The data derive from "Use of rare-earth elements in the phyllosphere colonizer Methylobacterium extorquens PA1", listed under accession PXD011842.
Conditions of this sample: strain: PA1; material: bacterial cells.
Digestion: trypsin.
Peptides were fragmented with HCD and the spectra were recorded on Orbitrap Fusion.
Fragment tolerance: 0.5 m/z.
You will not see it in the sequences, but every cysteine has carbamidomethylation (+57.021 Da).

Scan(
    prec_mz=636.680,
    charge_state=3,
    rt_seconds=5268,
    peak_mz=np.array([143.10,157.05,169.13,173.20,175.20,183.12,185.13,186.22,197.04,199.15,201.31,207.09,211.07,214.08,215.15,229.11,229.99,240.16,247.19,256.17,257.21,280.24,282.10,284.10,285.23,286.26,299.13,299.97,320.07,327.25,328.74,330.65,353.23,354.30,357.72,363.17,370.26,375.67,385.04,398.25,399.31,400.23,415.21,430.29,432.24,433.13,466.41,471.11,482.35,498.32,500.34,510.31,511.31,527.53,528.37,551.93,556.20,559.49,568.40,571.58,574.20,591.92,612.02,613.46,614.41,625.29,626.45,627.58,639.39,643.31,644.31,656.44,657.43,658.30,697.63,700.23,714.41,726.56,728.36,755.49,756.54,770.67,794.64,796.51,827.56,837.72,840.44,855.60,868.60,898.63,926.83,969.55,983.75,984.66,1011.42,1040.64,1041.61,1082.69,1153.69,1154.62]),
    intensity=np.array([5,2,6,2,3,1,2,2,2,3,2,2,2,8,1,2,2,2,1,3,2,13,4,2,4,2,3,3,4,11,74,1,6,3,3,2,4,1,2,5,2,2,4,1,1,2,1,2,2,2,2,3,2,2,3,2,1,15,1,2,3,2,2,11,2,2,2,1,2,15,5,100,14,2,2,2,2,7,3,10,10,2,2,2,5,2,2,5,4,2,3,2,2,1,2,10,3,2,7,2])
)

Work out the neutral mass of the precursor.
First m/z − 1.00728, then × 3: 1907.018 Da.

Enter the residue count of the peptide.
It contains 19 residues.

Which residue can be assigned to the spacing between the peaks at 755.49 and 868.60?
The residue matching the gap of 113.11 is leucine or isoleucine (L/I), residue mass 113.08.

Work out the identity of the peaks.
[(175.20, "y1 +R"), (363.17, "y3 +TS"), (559.49, "y5 +PV"), (280.24, "y5++"), (656.44, "y6 +P"), (328.74, "y6++"), (755.49, "y7 +V"), (868.60, "y8 +L"), (143.10, "b2 +AA"), (214.08, "b3 +A"), (327.25, "b4 +L"), (398.25, "b5 +A"), (1040.64, "b11"), (639.39, "y6-NH3"), (370.26, "a5"), (399.31, "b5 13C"), (657.43, "y6 13C"), (1041.61, "b11 13C")]

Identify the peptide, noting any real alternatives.
1. AAALAPMEGLDLVPPVTSR (0.99)

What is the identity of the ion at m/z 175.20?
m/z 175.20 is identified as y1, representing the last residue (R), charge 1+.

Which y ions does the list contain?
y1, y3, y5, y6, y7 and y8.

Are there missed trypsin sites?
None.

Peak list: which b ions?
b2, b3, b4, b5 and b11.